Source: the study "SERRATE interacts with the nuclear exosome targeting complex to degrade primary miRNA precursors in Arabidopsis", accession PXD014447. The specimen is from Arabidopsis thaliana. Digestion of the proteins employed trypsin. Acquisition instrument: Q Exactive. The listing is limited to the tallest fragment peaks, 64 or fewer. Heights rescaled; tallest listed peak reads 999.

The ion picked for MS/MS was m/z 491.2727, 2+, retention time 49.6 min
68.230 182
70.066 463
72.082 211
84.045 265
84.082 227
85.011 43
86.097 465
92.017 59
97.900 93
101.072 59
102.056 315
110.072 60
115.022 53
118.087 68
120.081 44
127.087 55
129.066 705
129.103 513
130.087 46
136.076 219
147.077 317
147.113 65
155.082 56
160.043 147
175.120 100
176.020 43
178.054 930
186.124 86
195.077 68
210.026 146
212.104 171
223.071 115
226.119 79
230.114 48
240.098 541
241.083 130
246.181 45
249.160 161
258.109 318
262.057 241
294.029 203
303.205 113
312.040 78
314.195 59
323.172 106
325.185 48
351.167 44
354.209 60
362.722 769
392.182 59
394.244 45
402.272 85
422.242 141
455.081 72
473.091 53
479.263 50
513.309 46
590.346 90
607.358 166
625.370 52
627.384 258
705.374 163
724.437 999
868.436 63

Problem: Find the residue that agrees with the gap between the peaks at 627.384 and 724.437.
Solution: The distance between the peaks is 97.053, which fits the residue mass of proline (P), 97.053.

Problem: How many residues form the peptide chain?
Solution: It contains 9 residues.

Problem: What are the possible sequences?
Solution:
- EQPPQVGKV - high, 99%

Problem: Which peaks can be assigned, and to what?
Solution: 70.066 = imm P, 72.082 = imm V, 84.045 = imm E-18, 84.082 = imm K-17, 101.072 = imm Q, 102.056 = a1, 118.087 = y1, 230.114 = a2, 240.098 = b2-18, 241.083 = b2-17, 246.181 = y2, 258.109 = b2, 303.205 = y3, 314.195 = y6^2, 323.172 = int. QPP, 325.185 = int. PQV, 354.209 = y7-17^2, 362.722 = y7^2, 402.272 = y4, 422.242 = int. PPQV, 479.263 = int. PPQVG, 513.309 = y5-17, 607.358 = int. PPQVGK, 627.384 = y6, 724.437 = y7

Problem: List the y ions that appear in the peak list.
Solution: y1, y2, y3, y4, y6 and y7.

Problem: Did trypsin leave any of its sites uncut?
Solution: The chain stayed uncut after K8, which makes 1.